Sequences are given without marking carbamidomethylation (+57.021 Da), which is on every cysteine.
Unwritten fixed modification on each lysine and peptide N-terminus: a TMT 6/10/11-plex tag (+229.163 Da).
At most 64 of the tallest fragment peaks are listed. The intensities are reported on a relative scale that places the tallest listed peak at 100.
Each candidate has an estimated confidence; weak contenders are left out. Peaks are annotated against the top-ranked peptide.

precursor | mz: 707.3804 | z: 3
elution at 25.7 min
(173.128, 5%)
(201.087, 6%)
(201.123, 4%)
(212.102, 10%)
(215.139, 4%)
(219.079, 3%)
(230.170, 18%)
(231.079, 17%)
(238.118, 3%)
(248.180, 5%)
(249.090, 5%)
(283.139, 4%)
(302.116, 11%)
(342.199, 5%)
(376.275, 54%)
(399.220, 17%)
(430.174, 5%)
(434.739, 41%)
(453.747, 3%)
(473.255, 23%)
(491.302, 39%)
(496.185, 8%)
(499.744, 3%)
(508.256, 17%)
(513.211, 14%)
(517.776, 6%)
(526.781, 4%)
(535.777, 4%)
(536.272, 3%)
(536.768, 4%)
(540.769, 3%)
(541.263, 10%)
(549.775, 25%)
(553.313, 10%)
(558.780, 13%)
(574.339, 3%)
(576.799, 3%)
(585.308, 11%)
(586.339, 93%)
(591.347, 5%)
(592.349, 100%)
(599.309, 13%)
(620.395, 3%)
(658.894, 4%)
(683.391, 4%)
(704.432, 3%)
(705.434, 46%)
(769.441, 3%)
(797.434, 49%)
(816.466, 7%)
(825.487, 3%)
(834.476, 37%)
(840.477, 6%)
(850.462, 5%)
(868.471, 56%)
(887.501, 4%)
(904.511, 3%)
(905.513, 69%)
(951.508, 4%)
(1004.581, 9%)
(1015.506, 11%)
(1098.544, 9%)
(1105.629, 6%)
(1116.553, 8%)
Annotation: 592.349 y3 | 586.339 b3 | 905.513 y6 | 868.471 b6 | 376.275 y1 | 797.434 b5 | 705.434 y4 | 491.302 y2 | 834.476 y5 | 473.255 b2 | 230.170 whole tag | 231.079 int. M(ox)T-H2O | 1015.506 b7 | 212.102 int. PN | 553.313 y8++ | 1098.544 b8-H2O | 1004.581 y7 | 1116.553 b8 | 816.466 y5-H2O | 840.477 a6 | 1105.629 y8 | 201.087 int. AE | 249.090 int. M(ox)T | 850.462 b6-H2O | 430.174 int. PNAM(ox) | 173.128 int. TV-CO | 283.139 int. PNA | 887.501 y6-H2O | 951.508 b7-CH4SO | 201.123 int. TV | 683.391 b4 | 215.139 int. IT | 769.441 a5 | 219.079 int. AM(ox) | 574.339 y3-H2O
Sequence: QDLPNAM(ox)TVAEITDK
Est. probability: 99%
Runners-up: none
Formula: C85[13C]8H156N20[15N]2O31S
Monoisotopic mass: 2119.1237 Da
Precursor mass error: -2.0 ppm
Intensity explained: 75%
Backbone bonds with an ion: 13 of 14
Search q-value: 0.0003
From protein: ADP-ribosylation factor (CTHT_0058060, G0SCQ5)
Taxon: Chaetomium thermophilum
Neutral mass: 2119.119 Da
Order not fixed by the main ion series: Q1-D2

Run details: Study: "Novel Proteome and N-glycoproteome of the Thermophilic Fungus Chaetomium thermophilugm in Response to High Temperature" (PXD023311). The sample material stems from Thermochaetoides thermophila. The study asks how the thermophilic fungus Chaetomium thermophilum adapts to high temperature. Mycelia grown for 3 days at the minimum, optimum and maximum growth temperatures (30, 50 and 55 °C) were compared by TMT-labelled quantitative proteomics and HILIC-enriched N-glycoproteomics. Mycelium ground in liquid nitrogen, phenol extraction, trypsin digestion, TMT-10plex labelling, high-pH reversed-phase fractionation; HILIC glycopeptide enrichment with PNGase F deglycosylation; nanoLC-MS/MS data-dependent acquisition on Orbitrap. Recorded for this sample: strain: CGMCC 3.17990; material: mycelium; medium: CCM medium; time: 3 days growth; temperature: 30, 50 and 55 °C mixed in one TMT set; fraction: 11. Digestion protease: trypsin. Spectra were acquired by HCD fragmentation; the instrument was Q Exactive Plus.